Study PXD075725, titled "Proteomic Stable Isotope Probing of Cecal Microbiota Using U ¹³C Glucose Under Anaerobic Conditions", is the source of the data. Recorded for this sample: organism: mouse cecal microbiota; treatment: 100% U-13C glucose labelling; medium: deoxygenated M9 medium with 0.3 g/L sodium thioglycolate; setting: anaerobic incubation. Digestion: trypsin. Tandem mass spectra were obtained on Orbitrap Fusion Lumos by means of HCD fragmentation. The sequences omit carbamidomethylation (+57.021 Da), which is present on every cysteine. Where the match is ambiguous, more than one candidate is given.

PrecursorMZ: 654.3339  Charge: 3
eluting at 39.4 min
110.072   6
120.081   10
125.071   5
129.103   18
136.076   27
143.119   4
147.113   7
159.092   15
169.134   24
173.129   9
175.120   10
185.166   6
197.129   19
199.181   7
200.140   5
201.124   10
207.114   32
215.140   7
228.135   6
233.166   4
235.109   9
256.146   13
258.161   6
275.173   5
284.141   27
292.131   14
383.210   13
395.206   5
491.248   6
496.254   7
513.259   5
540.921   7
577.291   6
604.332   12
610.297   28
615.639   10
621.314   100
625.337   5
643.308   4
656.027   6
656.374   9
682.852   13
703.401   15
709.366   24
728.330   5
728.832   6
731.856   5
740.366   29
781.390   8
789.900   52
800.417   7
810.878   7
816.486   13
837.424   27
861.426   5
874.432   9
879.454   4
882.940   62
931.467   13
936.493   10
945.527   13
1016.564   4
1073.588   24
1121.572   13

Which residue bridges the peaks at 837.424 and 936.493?
The peaks are 99.069 apart, matching valine (V) with residue mass 99.068.

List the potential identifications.
VPWVDDKGQVQVNTGYR
Confidence: 99%

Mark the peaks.
y16+++ = 621.314, y15++ = 882.940, y14++ = 789.900, y13++ = 740.366, y5 = 610.297, internal-PW = 284.141, imm Y = 136.076, y7 = 837.424, y6 = 709.366, a2 = 169.134, b2 = 197.129, imm W = 159.092, internal-PW-CO = 256.146, b3 = 383.210, y16++ = 931.467, y10 = 1121.572, y12++ = 682.852, y8 = 936.493, y1 = 175.120, y15-NH3++ = 874.432, y14-NH3++ = 781.390, y4 = 496.254, internal-QV = 228.135, y3 = 395.206, b9++ = 513.259, internal-QV-CO = 200.140, y11++ = 625.337, y13-NH3++ = 731.856
Likely co-fragmented peptide: AYGAELVLTDGAK [z=2] - y1 = 147.113, b2 = 235.109, y3 = 275.173, b3 = 292.131, y5 = 491.248, y6 = 604.332, y7 = 703.401, y8 = 816.486, y9 = 945.527, y10 = 1016.564, y11 = 1073.588